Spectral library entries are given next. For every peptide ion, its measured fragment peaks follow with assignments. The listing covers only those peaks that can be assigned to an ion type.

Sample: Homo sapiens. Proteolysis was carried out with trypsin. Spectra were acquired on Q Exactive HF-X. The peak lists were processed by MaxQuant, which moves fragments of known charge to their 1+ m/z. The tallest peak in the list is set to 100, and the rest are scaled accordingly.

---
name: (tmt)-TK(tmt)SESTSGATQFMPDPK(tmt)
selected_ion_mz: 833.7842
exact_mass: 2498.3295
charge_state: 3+
m_z: [101.071,120.081,185.093,213.087,230.114,230.171,237.168,376.277,377.183,473.330,588.357,685.410,816.451,904.552,963.521,991.585,1064.638,1092.634,1151.670,1179.666,1218.675,1236.687,1279.729,1307.724,1380.775,1390.761,1408.773,1508.836,1518.820,1536.831,1655.903,1683.899]
int: [2,2,2,5,3,12,2,7,1,100,3,16,4,5,2,3,3,5,2,6,2,20,9,25,6,16,22,9,14,31,5,7]
assignment: ["imm(Q)","imm(F)","int(PD-CO)","int(PD)","int(TQ)","cleaved tag","y2++","y1+","int(TQF)","y2+","y3+","y4+","y5+","b4+","y6+","b5+","a6+","b6+","a7+","b7+","b8-H2O+","b8+","a9+","b9+","a10+","b10-H2O+","b10+","a11+","b11-H2O+","b11+","a12+","b12+"]
Chance of being right: 99%

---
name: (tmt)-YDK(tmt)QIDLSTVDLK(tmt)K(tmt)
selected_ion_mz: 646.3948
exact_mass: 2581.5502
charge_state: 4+
m_z: [230.171,376.277,508.262,846.620,961.650,965.584,993.580,1106.663,1221.692,1248.796,1334.778,1361.883,1421.807,1476.912,1736.953,2075.312,2582.563]
int: [70,26,20,55,9,8,15,8,56,10,8,15,9,7,15,8,100]
assignment: ["cleaved tag","y1+","b2+","y3+","y4+","a4+","b4+","b5+","b6+","y7+","b7+","y8+","b8+","y9+","b11+","y12+","precursor+"]
Chance of being right: 99%

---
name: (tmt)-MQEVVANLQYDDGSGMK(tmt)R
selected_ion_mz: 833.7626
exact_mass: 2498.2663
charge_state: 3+
m_z: [101.071,136.076,175.119,186.088,230.171,258.109,333.217,357.178,361.211,489.270,590.319,618.313,689.386,717.382,816.451,847.467,864.494,887.488,962.496,979.521,1001.530,1077.524,1094.548,1114.616,1257.612,1368.650,1385.672,1498.753,1612.797,1683.836,1782.905,2499.279]
int: [8,7,19,5,53,7,11,5,19,10,8,40,8,50,35,7,100,22,5,42,22,4,11,10,16,7,7,7,6,11,8,73]
assignment: ["imm(Q)","imm(Y)","y1+","int(AN)","cleaved tag","int(QE)","a1+","int(QEV)","b1+","b2+","a3+","b3+","a4+","b4+","b5+","y6-NH3+","y6+","b6+","y7-NH3+","y7+","b7+","y8-NH3+","y8+","b8+","y9+","y10-NH3+","y10+","y11+","y12+","y13+","y14+","precursor+"]
Chance of being right: 99%

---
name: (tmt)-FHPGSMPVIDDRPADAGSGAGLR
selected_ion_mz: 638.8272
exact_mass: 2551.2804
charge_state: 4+
m_z: [110.071,155.082,158.093,169.134,175.119,197.129,224.104,230.171,242.114,349.245,377.240,486.304,514.299,668.374,688.376,727.411,737.395,755.406,868.436,875.451,971.492,1110.572,1127.595,1242.622,1357.649,1470.734,1569.805,1666.855]
int: [15,13,8,29,27,17,19,51,26,13,44,27,100,31,37,19,70,37,8,8,30,7,35,51,9,24,16,60]
assignment: ["imm(H)","int(PG)","y1-NH3+","int(PV-CO)","y1+","int(PV)","int(PGS-H2O)","cleaved tag","int(PGS)","a1+","b1+","a2+","b2+","b4+","y8+","a5+","b5-H2O+","b5+","b6-H2O+","b14++","y11+","y12-NH3+","y12+","y13+","y14+","y15+","y16+","y17+"]
Chance of being right: 99%

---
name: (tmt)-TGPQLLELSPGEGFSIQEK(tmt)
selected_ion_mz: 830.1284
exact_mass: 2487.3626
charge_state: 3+
m_z: [120.081,155.082,185.093,230.171,284.126,341.148,376.277,505.320,613.353,633.379,698.442,726.437,746.464,833.496,839.522,968.565,1037.586,1081.649,1168.683,1320.704]
int: [26,15,12,100,20,14,80,30,68,36,46,80,15,22,30,49,11,14,13,22]
assignment: ["imm(F)","int(GP)","int(SP)","cleaved tag","int(PGE)","int(PGEG)","y1+","y2+","b4+","y3+","a5+","b5+","y4+","y5+","b6+","b7+","y7+","b8+","b9+","y10+"]
Chance of being right: 99%